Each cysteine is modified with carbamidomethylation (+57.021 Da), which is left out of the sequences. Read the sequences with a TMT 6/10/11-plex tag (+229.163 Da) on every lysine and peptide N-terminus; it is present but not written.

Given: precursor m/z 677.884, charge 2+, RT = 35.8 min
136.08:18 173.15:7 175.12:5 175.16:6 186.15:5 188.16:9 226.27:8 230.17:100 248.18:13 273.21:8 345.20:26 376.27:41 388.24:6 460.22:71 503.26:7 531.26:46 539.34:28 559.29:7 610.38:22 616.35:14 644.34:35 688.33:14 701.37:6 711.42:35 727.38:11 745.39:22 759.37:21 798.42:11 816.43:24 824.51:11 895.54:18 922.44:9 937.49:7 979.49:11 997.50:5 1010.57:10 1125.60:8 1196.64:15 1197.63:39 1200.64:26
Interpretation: DDAITAYK
P(correct): 0.99
Modified residues: only the fixed ones; Molecular formula: C55[13C]8H101N11[15N]2O19; Theoretical neutral mass: 1353.7546 Da; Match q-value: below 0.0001; Measured neutral mass: 1353.753 Da; Stretches of unproven order: none
Assigned peaks: y1 at 376.27, y2 at 539.34, y3 at 610.38, y4 at 711.42, y5 at 824.51, y6 at 895.54, y7 at 1010.57, b1 at 345.20, b2 at 460.22, b3 at 531.26, b4 at 644.34, b5 at 745.39, b6 at 816.43, b7 at 979.49, b5-18 at 727.38, b6-18 at 798.42, a3 at 503.26, a4 at 616.35, imm(Y) at 136.08, whole tag at 230.17

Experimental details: Sampled organism(s): Homo sapiens. Sample details: strain: SaOS-2; material: osteosarcoma cells; tmt mix: MST4 overexpression and empty vector control, three replicates each. The peptides come from proteins digested with trypsin. For these measurements the instrument was Orbitrap Fusion and fragmentation was done by HCD.